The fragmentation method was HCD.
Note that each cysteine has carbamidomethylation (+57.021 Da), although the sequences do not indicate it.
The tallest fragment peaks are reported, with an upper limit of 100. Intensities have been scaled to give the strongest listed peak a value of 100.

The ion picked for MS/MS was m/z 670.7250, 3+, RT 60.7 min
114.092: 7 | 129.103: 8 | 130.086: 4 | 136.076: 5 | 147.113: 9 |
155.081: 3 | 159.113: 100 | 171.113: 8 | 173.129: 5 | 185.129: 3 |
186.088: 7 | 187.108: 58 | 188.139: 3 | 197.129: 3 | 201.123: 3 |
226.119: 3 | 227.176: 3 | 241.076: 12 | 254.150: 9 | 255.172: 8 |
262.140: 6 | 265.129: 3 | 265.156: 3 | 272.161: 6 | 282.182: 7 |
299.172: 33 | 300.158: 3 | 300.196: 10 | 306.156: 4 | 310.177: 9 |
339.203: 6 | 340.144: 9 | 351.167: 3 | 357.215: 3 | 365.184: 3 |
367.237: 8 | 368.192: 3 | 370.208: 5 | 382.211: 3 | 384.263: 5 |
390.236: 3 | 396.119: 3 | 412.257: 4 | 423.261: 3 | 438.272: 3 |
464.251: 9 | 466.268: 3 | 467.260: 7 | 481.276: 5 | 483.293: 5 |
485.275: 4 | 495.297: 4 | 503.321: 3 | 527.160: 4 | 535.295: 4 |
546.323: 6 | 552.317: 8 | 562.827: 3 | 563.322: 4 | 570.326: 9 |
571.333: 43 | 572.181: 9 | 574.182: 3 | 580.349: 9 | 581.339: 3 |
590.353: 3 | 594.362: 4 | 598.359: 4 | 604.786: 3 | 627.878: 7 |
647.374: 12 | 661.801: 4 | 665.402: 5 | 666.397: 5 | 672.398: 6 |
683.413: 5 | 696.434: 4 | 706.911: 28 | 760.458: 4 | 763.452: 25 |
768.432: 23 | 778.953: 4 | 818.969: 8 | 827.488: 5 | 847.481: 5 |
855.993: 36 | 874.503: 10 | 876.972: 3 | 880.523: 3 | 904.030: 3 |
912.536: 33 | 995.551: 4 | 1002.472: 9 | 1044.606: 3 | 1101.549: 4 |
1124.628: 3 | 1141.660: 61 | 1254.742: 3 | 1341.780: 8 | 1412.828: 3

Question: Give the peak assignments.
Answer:
147.11: y(1)
262.14: y(2)
390.24: y(3)
503.32: y(4)
590.35: y(5)
647.37: y(6)
760.46: y(7)
874.50: y(8)
1044.61: y(10)
1141.66: y(11)
571.33: y(11)^2+
1254.74: y(12)
627.88: y(12)^2+
1341.78: y(13)
1412.83: y(14)
706.91: y(14)^2+
763.45: y(15)^2+
827.49: y(16)^2+
855.99: y(17)^2+
912.54: y(18)^2+
187.11: b(2)
300.20: b(3)
357.22: b(4)
485.28: b(5)
598.36: b(6)
129.10: y(1)-H2O
130.09: y(1)-NH3
1124.63: y(11)-NH3
818.97: y(16)-NH3^2+
847.48: y(17)-NH3^2+
904.03: y(18)-NH3^2+
282.18: b(3)-H2O
339.20: b(4)-H2O
467.26: b(5)-H2O
580.35: b(6)-H2O
159.11: a(2)
155.08: int. PG
171.11: int. LG
173.13: int. SL-CO
185.13: int. LA
186.09: int. GQ
201.12: int. SL
254.15: int. LAS-H2O
272.16: int. LAS
299.17: int. LGQ
370.21: int. GQLA
382.21: int. PGLN
412.26: int. LGQL
495.30: int. PGLNL
552.32: int. PGLNLG

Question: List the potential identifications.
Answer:
1. SVLGQLASLPGLNLGSLKDK (secure, 99%)

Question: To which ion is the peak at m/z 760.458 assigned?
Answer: That's y(7) at m/z 760.458, in other words the last 7 residues (LGSLKDK), charge 1+.

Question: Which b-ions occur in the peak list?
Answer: b2, b3, b4, b5 and b6.

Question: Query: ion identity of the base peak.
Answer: At m/z 159.113: a(2), corresponding to the first 2 residues (SV), charge 1+, minus CO.